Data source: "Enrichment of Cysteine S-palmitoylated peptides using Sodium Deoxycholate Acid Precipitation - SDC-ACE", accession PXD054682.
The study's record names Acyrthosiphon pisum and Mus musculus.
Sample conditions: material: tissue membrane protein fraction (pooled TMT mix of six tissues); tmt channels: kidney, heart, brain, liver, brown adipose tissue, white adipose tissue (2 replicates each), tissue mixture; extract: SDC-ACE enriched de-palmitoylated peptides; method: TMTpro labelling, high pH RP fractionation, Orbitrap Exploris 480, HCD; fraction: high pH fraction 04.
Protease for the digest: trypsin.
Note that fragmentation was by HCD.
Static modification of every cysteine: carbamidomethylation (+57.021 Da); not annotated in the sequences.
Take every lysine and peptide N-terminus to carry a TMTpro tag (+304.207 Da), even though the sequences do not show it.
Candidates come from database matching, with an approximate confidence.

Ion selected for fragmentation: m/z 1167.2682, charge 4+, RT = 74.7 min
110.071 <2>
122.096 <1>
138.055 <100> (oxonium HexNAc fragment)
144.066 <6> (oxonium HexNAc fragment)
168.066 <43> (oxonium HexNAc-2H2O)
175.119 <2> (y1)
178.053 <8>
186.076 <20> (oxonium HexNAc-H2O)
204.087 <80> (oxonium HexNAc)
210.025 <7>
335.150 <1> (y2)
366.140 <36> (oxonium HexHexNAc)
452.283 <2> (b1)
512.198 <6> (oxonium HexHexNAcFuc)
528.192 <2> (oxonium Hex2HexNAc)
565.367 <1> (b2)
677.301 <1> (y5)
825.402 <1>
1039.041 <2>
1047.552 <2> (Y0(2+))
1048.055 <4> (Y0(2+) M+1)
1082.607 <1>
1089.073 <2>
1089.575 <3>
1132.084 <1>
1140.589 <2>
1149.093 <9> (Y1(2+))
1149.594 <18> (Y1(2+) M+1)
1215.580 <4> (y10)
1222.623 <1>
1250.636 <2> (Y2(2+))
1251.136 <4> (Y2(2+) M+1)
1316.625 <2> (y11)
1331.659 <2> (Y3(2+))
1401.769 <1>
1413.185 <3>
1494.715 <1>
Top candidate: FLNVTPNVEVNVECR plus an N-glycan near 2571 Da; its composition is open, taking the precursor as the M+1 isotope peak (fairly confident, 90%)
Precursor neutral mass: 4665.044 Da